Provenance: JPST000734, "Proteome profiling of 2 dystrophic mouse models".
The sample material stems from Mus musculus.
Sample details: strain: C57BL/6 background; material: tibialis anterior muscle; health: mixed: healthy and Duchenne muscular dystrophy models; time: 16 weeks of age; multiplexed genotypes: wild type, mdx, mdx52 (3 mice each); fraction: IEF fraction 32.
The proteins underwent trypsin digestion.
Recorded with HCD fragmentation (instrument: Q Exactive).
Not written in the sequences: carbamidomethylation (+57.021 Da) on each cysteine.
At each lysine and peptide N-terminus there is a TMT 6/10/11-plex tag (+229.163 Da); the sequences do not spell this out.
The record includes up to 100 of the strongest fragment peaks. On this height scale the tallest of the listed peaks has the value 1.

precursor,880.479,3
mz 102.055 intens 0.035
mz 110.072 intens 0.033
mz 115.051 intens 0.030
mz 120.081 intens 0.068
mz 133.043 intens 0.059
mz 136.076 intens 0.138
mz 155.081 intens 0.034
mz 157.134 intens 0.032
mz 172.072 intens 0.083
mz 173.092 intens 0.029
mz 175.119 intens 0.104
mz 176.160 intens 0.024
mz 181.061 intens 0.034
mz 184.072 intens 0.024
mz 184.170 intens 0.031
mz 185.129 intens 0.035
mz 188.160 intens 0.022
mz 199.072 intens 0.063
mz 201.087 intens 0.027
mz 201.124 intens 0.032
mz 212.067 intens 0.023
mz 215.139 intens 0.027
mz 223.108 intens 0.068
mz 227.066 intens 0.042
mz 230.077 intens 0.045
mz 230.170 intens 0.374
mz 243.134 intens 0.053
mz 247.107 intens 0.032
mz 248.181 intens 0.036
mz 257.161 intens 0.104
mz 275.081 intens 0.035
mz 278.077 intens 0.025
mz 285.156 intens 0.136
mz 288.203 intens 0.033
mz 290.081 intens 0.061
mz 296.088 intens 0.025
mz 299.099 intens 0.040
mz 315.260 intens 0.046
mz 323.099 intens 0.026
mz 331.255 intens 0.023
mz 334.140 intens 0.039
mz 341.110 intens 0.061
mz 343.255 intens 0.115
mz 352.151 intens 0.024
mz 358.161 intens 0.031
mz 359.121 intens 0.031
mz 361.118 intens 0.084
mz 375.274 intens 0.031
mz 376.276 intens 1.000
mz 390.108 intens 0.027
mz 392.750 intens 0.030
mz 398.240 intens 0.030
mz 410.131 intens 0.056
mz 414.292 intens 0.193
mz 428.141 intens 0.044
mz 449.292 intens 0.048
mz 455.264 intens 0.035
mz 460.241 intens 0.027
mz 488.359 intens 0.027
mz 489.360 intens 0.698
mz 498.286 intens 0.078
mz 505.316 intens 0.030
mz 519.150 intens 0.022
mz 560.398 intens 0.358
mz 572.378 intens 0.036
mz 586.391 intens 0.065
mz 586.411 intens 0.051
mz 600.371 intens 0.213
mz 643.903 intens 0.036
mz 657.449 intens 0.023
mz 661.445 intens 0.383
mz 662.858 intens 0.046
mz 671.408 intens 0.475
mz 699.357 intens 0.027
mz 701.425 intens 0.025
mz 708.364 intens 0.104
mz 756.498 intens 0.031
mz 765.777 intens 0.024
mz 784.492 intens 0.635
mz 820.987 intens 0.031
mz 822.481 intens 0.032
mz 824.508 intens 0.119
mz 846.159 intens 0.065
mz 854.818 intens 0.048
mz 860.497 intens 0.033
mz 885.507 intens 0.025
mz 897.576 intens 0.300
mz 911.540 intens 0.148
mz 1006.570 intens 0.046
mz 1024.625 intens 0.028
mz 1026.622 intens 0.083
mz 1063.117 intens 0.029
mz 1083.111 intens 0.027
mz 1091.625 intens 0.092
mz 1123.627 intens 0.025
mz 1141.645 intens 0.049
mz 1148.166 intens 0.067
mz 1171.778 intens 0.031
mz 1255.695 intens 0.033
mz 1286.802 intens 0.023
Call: LAWALIEDNCEALSYTAIK 99%
Molecular formula: C114[13C]8H193N25[15N]2O35S
Intensity explained: 71%
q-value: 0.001
Measured neutral mass: 2638.415 Da
Ion assignments:
immonium E	102.06
immonium C(cam)	133.04
immonium Y	136.08
int(TA-H2O)	155.08
int(AL-CO)	157.13
int(TA)	173.09
int(AL)	185.13
int(EA)	201.09
int(LS)	201.12
int(IE-CO)	215.14
int(DN)	230.08
whole tag	230.17
int(IE)	243.13
int(NC)	275.08
int(CE)	290.08
a1	315.26
int(SYT-H2O)	334.14
int(EDN-H2O)	341.11
b1	343.26
int(SYT)	352.15
int(IED)	358.16
int(EDN)	359.12
int(CEA)	361.12
y1	376.28
int(DNC)	390.11
b2	414.29
y2	489.36
int(EDNC)	519.15
y3	560.40
a3	572.38
b3	600.37
y4	661.45
b4	671.41
a5	756.50
b5	784.49
y5	824.51
b6	897.58
y6	911.54
y7	1024.63
b7	1026.62
b8-H2O	1123.63
b8	1141.65
b9	1255.70